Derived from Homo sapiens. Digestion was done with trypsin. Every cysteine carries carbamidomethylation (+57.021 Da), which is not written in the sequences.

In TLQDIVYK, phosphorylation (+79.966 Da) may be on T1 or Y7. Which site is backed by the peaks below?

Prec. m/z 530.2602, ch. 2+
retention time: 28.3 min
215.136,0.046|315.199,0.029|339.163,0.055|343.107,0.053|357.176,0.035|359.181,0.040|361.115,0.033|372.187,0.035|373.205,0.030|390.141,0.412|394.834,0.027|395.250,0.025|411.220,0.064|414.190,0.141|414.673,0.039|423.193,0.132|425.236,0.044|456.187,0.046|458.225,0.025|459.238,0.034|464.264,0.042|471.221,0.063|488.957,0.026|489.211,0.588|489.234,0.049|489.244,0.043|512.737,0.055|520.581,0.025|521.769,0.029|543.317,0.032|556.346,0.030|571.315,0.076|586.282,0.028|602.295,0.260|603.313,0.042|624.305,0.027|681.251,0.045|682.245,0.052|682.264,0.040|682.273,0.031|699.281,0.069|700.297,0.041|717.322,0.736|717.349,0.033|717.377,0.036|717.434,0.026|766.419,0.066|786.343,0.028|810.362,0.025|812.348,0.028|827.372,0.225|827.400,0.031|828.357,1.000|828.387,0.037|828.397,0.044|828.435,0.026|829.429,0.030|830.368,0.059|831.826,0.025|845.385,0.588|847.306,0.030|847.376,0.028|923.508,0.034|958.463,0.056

The ions y3 at 489.211, y5 at 717.322 and y6 at 845.385 fit Y7 and not T1. The modification is on Y7: TLQDIVY(+79.97)K.

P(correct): 0.99
Explained peaks: 215.136 is b2, 315.199 is a3, 343.107 is internal VY(+79.97), 357.176 is internal LQD, 390.141 is y2, 414.190 is y6-H2O^2+, 423.193 is y6^2+, 456.187 is internal IVY(+79.97), 458.225 is b4, 471.221 is y7-NH3^2+, 489.211 is y3, 543.317 is a5, 571.315 is b5, 602.295 is y4, 700.297 is y5-NH3, 717.322 is y5, 827.372 is y6-H2O, 828.357 is y6-NH3, 845.385 is y6, 958.463 is y7